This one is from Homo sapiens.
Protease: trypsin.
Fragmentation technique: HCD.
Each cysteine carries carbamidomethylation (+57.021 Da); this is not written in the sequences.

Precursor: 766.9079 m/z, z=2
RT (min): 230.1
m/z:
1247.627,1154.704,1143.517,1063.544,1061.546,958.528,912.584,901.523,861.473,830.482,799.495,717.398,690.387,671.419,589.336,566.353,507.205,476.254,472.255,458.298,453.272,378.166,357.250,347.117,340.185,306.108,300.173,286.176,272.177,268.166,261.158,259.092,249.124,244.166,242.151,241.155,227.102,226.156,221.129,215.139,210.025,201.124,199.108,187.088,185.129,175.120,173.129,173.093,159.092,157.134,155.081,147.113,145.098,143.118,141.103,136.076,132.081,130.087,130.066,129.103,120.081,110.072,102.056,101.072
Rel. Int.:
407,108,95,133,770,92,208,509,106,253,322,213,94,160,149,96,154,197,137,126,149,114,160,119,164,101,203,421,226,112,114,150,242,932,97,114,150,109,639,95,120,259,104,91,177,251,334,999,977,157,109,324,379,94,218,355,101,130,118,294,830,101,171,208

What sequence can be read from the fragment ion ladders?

The precursor ion at m/z 766.9079 carries charge 2+, so its neutral mass is 1531.801 Da.

y series, C-terminal end first, starting from the mass of water plus a proton (19.018):
y1 147.113: +128.095 = K
y2 244.166: +97.053 = P
y3 357.250: +113.084 = L/I
y4 458.298: +101.048 = T
y5 589.336: +131.038 = M
y6 717.398: +128.062 = Q
y7 830.482: +113.084 = L/I
y8 901.523: +71.041 = A
y9 1061.546: +160.023 = C(+57.02)
y10 1247.627: +186.081 = W
Step from the final y ion to the whole peptide (MH+): 285.18 = a gap that this step does not resolve

Reading the b ions from the N-terminus, with a proton (1.007) as the start:
b2 173.093: +172.086 = a gap consistent with A + T
b3 286.176: +113.083 = L/I
b4 472.255: +186.079 = W

From these steps alone: [172.086 Da]LWCALQMTLPK. L = Leu or Ile.

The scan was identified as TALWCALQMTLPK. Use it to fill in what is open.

- TA: calculated 172.085, observed 172.086
Calculated mass 1531.789 Da; observed 1531.801 Da.

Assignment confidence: 0.99
Interpreted peaks: {"101.072": "imm(Q)", "129.103": "y1-H2O", "130.087": "y1-NH3", "145.098": "a2", "147.113": "y1", "155.081": "b2-H2O", "157.134": "int(AL-CO)", "159.092": "imm(W)", "173.093": "b2", "185.129": "int(AL)", "215.139": "int(TL)", "226.156": "y2-H2O", "242.151": "int(LQ)", "244.166": "y2", "268.166": "b3-H2O", "272.177": "int(LW-CO)", "286.176": "b3", "300.173": "int(LW)", "347.117": "int(WC)", "357.250": "y3", "458.298": "y4", "472.255": "b4", "589.336": "y5", "717.398": "y6", "830.482": "y7", "901.523": "y8", "1061.546": "y9", "1247.627": "y10"}